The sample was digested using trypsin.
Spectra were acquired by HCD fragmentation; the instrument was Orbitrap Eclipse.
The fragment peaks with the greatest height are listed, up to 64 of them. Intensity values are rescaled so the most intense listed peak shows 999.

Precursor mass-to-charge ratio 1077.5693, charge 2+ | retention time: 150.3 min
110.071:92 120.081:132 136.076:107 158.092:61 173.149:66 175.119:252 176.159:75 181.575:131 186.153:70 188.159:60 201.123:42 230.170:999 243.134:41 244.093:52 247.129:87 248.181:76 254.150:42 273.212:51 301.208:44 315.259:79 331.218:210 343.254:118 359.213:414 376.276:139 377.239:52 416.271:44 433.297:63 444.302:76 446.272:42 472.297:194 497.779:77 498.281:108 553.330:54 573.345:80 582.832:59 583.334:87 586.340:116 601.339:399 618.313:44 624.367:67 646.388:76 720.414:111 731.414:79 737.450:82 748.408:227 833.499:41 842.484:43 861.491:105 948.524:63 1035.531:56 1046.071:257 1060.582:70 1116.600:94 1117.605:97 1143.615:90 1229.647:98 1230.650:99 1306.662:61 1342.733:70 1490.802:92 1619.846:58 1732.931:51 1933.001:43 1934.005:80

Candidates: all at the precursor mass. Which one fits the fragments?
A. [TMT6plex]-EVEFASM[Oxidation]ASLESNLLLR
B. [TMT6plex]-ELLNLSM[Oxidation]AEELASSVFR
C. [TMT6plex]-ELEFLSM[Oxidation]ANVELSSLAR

Candidate C.

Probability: 99%
Annotation: y1 +R at 175.12; y4 +SLA at 446.27; y6 +LS at 646.39; b1 +[TMT6plex]-E at 359.21; b2 +L at 472.30; b3 +E at 601.34; b4 +F at 748.41; b5 +L at 861.49; b6 +S at 948.52; y1-17 at 158.09; y12-64 at 1229.65; y13-64 at 1342.73; b3-18 at 583.33; a1 at 331.22; a2 at 444.30; a3 at 573.35; a4 at 720.41; a5 at 833.50; immonium F at 120.08; tag ion at 230.17; y12-64 13C at 1230.65